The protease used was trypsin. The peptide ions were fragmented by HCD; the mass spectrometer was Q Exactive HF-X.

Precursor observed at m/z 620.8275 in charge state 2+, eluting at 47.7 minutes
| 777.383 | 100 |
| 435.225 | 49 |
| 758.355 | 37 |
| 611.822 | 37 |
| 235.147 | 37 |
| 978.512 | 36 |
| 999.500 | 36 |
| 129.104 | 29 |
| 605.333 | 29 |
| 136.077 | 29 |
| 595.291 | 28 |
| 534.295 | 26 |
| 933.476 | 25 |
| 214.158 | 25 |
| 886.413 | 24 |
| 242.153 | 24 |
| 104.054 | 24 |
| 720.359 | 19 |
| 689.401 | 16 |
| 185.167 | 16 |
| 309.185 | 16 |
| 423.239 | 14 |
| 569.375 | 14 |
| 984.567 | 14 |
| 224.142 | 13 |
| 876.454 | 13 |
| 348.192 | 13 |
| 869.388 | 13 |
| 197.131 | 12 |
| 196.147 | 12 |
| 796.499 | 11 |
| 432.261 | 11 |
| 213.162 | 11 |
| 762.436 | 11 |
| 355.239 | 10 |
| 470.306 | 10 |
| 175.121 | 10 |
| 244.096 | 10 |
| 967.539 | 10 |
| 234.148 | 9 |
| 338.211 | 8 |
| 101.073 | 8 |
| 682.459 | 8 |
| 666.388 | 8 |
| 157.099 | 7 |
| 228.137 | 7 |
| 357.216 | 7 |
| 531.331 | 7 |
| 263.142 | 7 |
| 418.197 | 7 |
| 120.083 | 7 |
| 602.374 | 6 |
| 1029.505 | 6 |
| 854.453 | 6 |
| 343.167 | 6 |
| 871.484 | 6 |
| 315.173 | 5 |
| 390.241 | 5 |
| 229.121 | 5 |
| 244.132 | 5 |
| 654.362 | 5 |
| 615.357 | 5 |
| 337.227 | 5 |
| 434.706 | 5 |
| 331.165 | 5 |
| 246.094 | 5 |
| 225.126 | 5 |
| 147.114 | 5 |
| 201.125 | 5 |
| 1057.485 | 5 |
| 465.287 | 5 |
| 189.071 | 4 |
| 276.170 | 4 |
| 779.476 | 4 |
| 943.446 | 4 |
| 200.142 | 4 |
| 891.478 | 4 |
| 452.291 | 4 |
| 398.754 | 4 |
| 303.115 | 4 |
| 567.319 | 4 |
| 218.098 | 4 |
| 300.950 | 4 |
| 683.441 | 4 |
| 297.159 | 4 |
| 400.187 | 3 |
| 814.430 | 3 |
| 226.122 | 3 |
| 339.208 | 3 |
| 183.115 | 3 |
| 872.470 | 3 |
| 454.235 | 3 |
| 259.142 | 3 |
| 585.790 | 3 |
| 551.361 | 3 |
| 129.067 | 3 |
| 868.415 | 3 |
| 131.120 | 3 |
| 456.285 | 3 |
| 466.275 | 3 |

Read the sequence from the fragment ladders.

A precursor at m/z 620.8275 with charge 2+ means a neutral mass of 1239.640 Da.

The y series is read from the C-terminus and starts from water plus a proton (19.018):
y1 175.121: +156.103 = R
y2 276.170: +101.049 = T
y3 423.239: +147.069 = F
y5 595.291: +172.052 = possibly D + G (order not shown)
y6 758.355: +163.064 = Y
y7 886.413: +128.058 = Q
y8 999.500: +113.087 = L/I
Remaining mass between the last y ion and MH+: 241.15 = possibly L/I + Q (order not shown)

b series, N-terminal residue first, counted from a proton (1.007):
b2 242.153: +241.146 = possibly L/I + Q (order not shown)
b3 355.239: +113.086 = L/I

Combined: [241.146 Da]LQY[172.052 Da]FTR. These steps give only the mass of each gap. Read L as L or I.

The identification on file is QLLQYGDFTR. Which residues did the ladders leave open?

241.146: QL, 241.143 by calculation
172.052: GD, 172.048 by calculation
Peptide mass: 1239.625 Da (calculated).

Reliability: very high, 99%
Fragment annotation:
758.355 y6
611.822 p-H2O^2
999.500 y8
136.077 Y immonium
595.291 y5
214.158 a2
886.413 y7
242.153 b2
423.239 y3
224.142 b2-H2O
869.388 y7-NH3
355.239 b3
175.121 y1
338.211 b3-NH3
101.073 a1
120.083 F immonium
337.227 b3-H2O
434.706 y7-H2O^2
225.126 b2-NH3
465.287 b4-H2O
276.170 y2
259.142 y2-NH3
466.275 b4-NH3
Probable co-eluting peptide: IDKIVLNMGVGDAVSNSK (3+, m/z 620.68): y1 147.114, b2 229.121, y2 234.148, y3 348.192, b3 357.216, y4 435.225, b4 470.306, y5 534.295, b5 569.375, y6 605.333, b6 682.459, y7 720.359, y8 777.383, b7 796.499, y9 876.454, y10 933.476, b9 984.567